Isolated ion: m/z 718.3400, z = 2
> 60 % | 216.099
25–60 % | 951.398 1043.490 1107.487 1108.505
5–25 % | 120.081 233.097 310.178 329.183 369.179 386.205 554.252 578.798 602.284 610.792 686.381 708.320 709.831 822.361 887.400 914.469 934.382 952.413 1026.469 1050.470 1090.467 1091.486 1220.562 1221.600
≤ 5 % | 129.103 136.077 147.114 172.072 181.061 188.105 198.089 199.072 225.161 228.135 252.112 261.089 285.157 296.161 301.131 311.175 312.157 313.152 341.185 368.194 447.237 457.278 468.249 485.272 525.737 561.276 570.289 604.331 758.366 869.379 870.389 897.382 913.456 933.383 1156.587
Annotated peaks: 129.103 = y1-H2O | 136.077 = imm(Y) | 147.114 = y1 | 188.105 = a2 | 198.089 = b2-H2O | 199.072 = b2-NH3 | 216.099 = b2 | 228.135 = int(NL) | 252.112 = int(NH) | 285.157 = int(NLG) | 301.131 = int(HY) | 310.178 = y2 | 311.175 = b3-H2O | 312.157 = b3-NH3 | 329.183 = b3 | 368.194 = b4-H2O | 369.179 = b4-NH3 | 386.205 = b4 | 447.237 = y3 | 457.278 = a5 | 468.249 = b5-NH3 | 485.272 = b5 | 525.737 = y8++ | 554.252 = y9++ | 561.276 = y4 | 602.284 = y10-NH3++ | 610.792 = y10++ | 708.320 = y5 | 709.831 = p-NH3++ | 758.366 = y6-CH4SO | 822.361 = y6 | 887.400 = y7-CH4SO | 933.383 = y7-H2O | 934.382 = y7-NH3 | 951.398 = y7 | 1043.490 = y9-CH4SO | 1050.470 = y8 | 1090.467 = y9-NH3 | 1107.487 = y9 | 1108.505 = b10-H2O | 1220.562 = y10
Best match: TNLGVENM(ox)NHYK 99%
Molecular formula: C60H94N18O21S
Share of listed intensity explained: 80%
From protein: Tyrosine-protein phosphatase non-receptor type 9 (PTPN9, P43378)
Taxon: Homo sapiens
Neutral mass: 1434.665 Da

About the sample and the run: The sample was taken from Homo sapiens. The fragmentation method was HCD.